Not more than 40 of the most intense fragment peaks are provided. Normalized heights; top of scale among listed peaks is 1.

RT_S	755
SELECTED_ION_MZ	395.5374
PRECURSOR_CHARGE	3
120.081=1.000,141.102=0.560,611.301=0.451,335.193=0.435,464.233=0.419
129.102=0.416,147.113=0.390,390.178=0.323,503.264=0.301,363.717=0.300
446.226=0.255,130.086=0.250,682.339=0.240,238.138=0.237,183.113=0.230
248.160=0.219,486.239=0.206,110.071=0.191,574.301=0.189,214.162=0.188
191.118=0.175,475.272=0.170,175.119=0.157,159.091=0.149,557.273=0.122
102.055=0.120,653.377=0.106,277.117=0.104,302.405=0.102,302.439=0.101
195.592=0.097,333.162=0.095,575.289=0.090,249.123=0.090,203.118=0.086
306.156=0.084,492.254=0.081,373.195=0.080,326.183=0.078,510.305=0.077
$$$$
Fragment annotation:
m/z 102.055: immonium E
m/z 120.081: immonium F
m/z 129.102: y1-H2O
m/z 130.086: y1-NH3
m/z 147.113: y1
m/z 195.592: b3++
m/z 248.160: y2
m/z 249.123: internal FE-CO
m/z 277.117: internal FE
m/z 306.156: y5++
m/z 326.183: b3-CH4SO
m/z 333.162: b2
m/z 335.193: y3
m/z 390.178: b3
m/z 446.226: y4-H2O
m/z 464.233: y4
m/z 475.272: a4
m/z 486.239: b4-NH3
m/z 503.264: b4
m/z 510.305: b5-CH4SO
m/z 557.273: b5-NH3
m/z 574.301: b5
m/z 611.301: y5
m/z 682.339: y6
Putative peptide: (+57.02)-KM(+15.99)GLAFESTK 50%; else K(+57.02)M(+15.99)GLAFESTK 25%
Positional isomers that this scan does not fully resolve.
Observed mass: 1183.590 Da

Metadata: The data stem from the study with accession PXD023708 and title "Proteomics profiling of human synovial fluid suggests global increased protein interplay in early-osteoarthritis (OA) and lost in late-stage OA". The analysed material came from Homo sapiens. Experimental condition: material: synovial fluid; clinical group: knee osteoarthritis. Cleaved with trypsin. Which instrument and fragmentation? Q Exactive HF-X and HCD.